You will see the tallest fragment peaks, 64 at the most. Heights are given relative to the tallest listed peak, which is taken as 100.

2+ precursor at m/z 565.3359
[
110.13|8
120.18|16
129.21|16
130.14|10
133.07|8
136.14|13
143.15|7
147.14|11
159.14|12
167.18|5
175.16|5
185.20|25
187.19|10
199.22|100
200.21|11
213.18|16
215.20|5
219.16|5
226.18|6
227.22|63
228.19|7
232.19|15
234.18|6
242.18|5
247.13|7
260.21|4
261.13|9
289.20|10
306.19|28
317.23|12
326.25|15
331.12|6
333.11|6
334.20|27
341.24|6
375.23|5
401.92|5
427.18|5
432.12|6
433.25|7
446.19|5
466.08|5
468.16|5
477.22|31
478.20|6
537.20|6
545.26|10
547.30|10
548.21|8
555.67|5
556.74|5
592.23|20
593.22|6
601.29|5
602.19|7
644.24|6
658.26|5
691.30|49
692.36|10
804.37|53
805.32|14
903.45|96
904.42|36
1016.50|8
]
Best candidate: IIVIVDC[Carbamidomethyl]GIK (confidence 0.99)
PTMs: carbamidomethylation on C7
Calculated mass: 1128.6577 Da
Error: -0.4 ppm
Intensity explained: 57%
Cleavages seen: 9 of 9
Stretches of unproven order: none
Ions assigned:
147.14 → y1
260.21 → y2
317.23 → y3
477.22 → y4
592.23 → y5
691.30 → y6
804.37 → y7
903.45 → y8
1016.50 → y9
227.22 → b2
326.25 → b3
242.18 → y2-H2O
199.22 → a2
478.20 → y4 isotope
593.22 → y5 isotope
692.36 → y6 isotope
805.32 → y7 isotope
904.42 → y8 isotope

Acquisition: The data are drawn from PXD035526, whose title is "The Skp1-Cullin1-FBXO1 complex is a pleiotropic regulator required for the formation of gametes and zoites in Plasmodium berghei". Species of origin: Plasmodium berghei anka. Conditions of this sample: strain: ANKA; extract: anti-HA co-immunoprecipitation. MS2 resolution: low (0.5 m/z tolerance).